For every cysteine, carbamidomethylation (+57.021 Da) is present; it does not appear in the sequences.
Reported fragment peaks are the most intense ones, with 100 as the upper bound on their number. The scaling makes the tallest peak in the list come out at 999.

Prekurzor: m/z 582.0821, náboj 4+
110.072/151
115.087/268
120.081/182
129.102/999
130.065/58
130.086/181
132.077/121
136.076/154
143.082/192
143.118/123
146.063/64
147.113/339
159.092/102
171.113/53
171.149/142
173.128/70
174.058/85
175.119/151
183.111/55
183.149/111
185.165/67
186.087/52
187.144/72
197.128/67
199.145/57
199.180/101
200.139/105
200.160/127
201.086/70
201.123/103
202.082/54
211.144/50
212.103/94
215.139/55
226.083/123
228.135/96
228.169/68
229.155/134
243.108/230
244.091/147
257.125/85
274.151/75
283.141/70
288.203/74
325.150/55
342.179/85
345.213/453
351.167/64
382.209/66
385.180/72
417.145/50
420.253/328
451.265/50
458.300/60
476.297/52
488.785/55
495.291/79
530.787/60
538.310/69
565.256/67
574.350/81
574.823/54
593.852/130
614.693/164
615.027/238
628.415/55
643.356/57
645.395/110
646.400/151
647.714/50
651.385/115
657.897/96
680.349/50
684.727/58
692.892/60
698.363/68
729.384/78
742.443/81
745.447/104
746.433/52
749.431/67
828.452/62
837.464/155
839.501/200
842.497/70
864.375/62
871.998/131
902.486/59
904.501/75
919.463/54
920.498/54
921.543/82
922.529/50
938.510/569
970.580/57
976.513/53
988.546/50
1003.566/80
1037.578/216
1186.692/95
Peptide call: AANQVVSNNIKPLHPNAVIPTK
Conf.: confident, 99%
Calculated mass: 2324.2965 Da
Precursor error: +1.2 ppm
Matched intensity: 42%
Bond coverage: 13 of 21
Source protein: glutamine--tRNA ligase (GEV33_008428, A0A8J6HGN2)
Protein positions: 1657-1678
Organism: Tenebrio molitor
Neutral mass: 2324.299 Da
Residues whose order the peaks leave open: S7-I10, P12-L13, N16-V18, P20-T21
Peak annotations:
imm. H	110.072
a2	115.087
y1-H2O	129.102
y1-NH3	130.086
b2	143.082
y1	147.113
b3	257.125
internal-PNA	283.141
internal-NQV	342.179
y3	345.213
internal-PNAV	382.209
b4	385.180
y8 2+	420.253
y4	458.300
internal-KPLH	476.297
y9 2+	488.785
internal-PNAVI	495.291
y11 2+	593.852
y17 3+	614.693
y17 3+ isotope	615.027
y18 3+	647.714
y12 2+	657.897
y7	742.443
y8	839.501
y16 2+	871.998
y17 2+	921.543
y11	1186.692

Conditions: Origin (species): Tenebrio molitor. Enzyme: trypsin. Mass spectrometer: Q Exactive HF. Fragmentation method: HCD.